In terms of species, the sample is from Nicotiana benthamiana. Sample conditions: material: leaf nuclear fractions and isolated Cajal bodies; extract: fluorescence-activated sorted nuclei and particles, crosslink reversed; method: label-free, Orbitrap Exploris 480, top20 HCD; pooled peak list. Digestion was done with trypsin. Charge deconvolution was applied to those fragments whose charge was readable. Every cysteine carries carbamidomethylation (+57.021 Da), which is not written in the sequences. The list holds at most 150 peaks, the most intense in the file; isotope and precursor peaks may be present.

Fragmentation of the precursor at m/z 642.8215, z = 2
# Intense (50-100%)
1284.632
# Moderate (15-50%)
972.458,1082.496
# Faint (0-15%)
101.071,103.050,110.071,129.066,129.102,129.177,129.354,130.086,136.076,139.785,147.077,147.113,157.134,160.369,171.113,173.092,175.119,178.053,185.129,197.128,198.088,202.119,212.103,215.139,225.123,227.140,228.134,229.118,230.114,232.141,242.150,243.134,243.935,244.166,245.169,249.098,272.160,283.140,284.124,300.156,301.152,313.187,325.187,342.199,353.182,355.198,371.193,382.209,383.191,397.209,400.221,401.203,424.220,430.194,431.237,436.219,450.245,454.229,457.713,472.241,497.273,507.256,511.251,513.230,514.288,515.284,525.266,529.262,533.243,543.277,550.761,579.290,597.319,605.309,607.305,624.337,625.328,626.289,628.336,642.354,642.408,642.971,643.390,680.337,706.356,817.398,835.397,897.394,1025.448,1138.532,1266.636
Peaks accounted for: 147.113 (y1), 605.309 (y5), 706.356 (y6), 835.397 (y7), 972.458 (y8), 550.761 (y9++), 607.305 (y10++), 185.129 (b2), 313.187 (b3), 450.245 (b4), 579.290 (b5), 680.337 (b6), 897.394 (b8), 1025.448 (b9), 513.230 (b9++), 1138.532 (b10), 129.102 (y1-H2O), 130.086 (y1-NH3), 1082.496 (y9-H2O), 157.134 (a2), 1284.632 (p), 101.071 (Imm-Q), 110.071 (Imm-H)
Best candidate: ALQHETGCQIK
Confidence: confident, 99%
Other candidates: -
Molecular formula: C53H89N17O18S | Calculated mass: 1283.6292 Da | Precursor mass error: -0.6 ppm | Bond coverage: 9 of 10 | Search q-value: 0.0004 | Precursor neutral mass: 1283.628 Da